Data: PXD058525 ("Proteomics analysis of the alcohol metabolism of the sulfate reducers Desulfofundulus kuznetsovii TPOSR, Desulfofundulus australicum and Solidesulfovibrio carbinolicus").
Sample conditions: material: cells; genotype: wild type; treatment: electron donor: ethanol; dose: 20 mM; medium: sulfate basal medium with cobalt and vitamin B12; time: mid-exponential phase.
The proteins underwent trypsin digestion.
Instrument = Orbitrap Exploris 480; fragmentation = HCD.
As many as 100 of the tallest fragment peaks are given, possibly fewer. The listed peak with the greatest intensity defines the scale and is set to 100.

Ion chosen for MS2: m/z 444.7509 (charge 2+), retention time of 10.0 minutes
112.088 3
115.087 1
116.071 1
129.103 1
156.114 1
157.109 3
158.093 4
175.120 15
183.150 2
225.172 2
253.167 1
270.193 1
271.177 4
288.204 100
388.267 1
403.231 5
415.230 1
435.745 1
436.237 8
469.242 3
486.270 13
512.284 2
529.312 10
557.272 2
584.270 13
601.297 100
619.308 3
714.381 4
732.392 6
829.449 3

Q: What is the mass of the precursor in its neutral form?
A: Mass (neutral) 887.487 Da, computed as (m/z − 1.00728) × 2.

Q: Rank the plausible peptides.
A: RLTDDIR - 0.99

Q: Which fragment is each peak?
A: immonium R-NH3 = 112.088 | y1-H2O = 157.109 | y1-NH3 = 158.093 | y1 = 175.120 | b2-NH3 = 253.167 | b2 = 270.193 | y2-NH3 = 271.177 | y2 = 288.204 | y3 = 403.231 | p-H2O^2 = 435.745 | p-NH3^2 = 436.237 | b4-NH3 = 469.242 | b4 = 486.270 | b5-NH3 = 584.270 | b5 = 601.297 | y5 = 619.308 | b6 = 714.381 | y6 = 732.392

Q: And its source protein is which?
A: Transcriptional regulator (C3Y92_05515, A0A4P6HZB3, Solidesulfovibrio carbinolicus), residues 32 to 38.

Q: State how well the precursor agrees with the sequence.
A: theoretical_mz=444.7485; error=+5.4 ppm.